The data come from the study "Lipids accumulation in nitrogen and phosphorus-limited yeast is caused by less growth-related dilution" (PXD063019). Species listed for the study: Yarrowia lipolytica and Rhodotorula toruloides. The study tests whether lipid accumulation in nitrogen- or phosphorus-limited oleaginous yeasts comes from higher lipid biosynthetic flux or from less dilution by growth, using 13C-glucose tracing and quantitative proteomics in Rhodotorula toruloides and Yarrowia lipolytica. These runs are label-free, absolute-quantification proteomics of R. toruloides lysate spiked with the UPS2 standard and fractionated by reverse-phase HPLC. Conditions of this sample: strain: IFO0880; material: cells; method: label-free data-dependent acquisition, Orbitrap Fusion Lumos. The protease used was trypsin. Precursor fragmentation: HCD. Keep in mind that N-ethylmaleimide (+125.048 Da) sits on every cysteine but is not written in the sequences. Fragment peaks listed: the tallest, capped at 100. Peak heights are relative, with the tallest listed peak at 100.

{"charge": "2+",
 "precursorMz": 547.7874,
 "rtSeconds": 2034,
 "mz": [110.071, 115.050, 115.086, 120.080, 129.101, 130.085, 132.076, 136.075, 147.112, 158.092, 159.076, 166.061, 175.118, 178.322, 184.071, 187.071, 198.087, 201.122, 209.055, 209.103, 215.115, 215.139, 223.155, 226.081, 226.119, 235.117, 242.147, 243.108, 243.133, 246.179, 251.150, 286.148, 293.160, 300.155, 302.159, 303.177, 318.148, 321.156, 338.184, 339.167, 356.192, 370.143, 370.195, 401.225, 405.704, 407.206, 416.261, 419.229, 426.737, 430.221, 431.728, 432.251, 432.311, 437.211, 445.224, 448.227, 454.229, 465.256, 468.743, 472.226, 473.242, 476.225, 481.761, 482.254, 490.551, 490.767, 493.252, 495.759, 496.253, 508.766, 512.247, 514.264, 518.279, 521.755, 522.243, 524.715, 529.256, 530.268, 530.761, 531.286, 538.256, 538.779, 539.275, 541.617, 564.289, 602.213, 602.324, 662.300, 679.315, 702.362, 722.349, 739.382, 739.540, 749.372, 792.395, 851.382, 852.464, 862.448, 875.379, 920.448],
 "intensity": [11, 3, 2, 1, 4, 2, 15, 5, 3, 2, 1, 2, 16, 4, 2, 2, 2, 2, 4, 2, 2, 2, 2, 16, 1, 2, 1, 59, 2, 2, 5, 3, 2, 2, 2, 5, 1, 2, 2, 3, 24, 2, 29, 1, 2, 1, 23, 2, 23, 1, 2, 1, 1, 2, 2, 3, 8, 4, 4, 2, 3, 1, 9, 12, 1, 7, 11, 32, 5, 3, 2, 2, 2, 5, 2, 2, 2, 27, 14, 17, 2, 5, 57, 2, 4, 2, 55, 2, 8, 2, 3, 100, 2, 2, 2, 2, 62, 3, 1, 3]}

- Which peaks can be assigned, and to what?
  739.38 [y(6)]; 852.46 [y(7)]; 243.11 [b(2)]; 539.28 [parent-NH3^2+]; 602.32 [y(5)]; 370.20 [y(6)^2+]; 356.19 [b(3)]; 426.74 [y(7)^2+]; 416.26 [y(3)]; 531.29 [y(4)]; 226.08 [b(2)-NH3]; 175.12 [y(1)]; 482.25 [y(8)-NH3^2+]; 493.25 [b(4)]; 110.07 [immonium H]; 481.76 [y(8)-H2O^2+]; 679.32 [b(6)]; 490.77 [y(8)^2+]; 251.15 [internal-LH]; 538.78 [parent-H2O^2+]; 303.18 [y(2)]; 465.26 [a(4)]; 564.29 [b(5)]; 286.15 [y(2)-NH3]; 339.17 [b(3)-NH3]; 920.45 [b(8)]; 792.40 [b(7)]; 338.18 [b(3)-H2O]; 158.09 [y(1)-NH3]; 209.10 [internal-HA]; 215.12 [a(2)]; 223.16 [internal-LH-CO]; 514.26 [y(4)-NH3]; 300.16 [internal-ADI]; 437.21 [internal-LHAD]; 187.07 [internal-AD]; 476.23 [b(4)-NH3]; 159.08 [internal-AD-CO]

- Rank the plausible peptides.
  NQLHADIQR, very strong, 99%

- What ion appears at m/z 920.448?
  What appears at m/z 920.448 is b(8), namely the first 8 residues (NQLHADIQ), charge 1+.